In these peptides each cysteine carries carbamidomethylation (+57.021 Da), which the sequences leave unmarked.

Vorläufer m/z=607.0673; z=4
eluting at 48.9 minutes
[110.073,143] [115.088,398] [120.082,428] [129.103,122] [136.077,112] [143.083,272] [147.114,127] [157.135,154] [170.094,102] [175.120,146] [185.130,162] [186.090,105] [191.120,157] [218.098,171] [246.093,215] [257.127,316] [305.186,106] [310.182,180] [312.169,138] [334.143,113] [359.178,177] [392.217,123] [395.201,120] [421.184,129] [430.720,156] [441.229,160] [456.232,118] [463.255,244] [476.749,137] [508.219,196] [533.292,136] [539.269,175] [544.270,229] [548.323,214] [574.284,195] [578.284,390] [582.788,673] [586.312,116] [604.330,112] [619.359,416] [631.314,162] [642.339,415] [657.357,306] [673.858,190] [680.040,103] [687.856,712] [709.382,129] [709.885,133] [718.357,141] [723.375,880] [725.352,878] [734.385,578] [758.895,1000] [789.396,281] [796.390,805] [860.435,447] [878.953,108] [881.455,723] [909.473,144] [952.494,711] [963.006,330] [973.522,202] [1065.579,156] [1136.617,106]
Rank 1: RAANMIPAHDSPLAALAFDASGTK
Reliability: confident
Modified residues: none
Elemental formula: C105H169N31O33S
Calculated monoisotopic mass: 2424.2220 Da
Intensity explained: 58%
Bond coverage: 15 of 23
Protein: WD repeat domain phosphoinositide-interacting protein 2 (WIPI2, Q9Y4P8)
Residues: 193-216
Observed mass: 2424.240 Da
Residues whose order the peaks leave open: R1-M5, P7-D10, G22-T23
Interpreted peaks:
H immonium: 110.073
internal AA-CO: 115.088
F immonium: 120.082
y1-H2O: 129.103
internal AA: 143.083
y1: 147.114
internal LA-CO: 157.135
internal LA: 185.130
internal AN: 186.090
internal NM-CO: 218.098
internal NM: 246.093
internal AAN: 257.127
y3: 305.186
internal AFD: 334.143
internal NMI: 359.178
y4: 392.217
internal PAHD: 421.184
internal NMIP: 456.232
y5: 463.255
internal PAHDS: 508.219
b10++: 539.269
b5: 544.270
y6: 578.284
b11++: 582.788
b12++: 631.314
b6: 657.357
b13++: 687.856
b14++: 723.375
y7: 725.352
b15++: 758.895
y8: 796.390
y9: 909.473

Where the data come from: This one is from Homo sapiens. Ion dissociation was performed by HCD.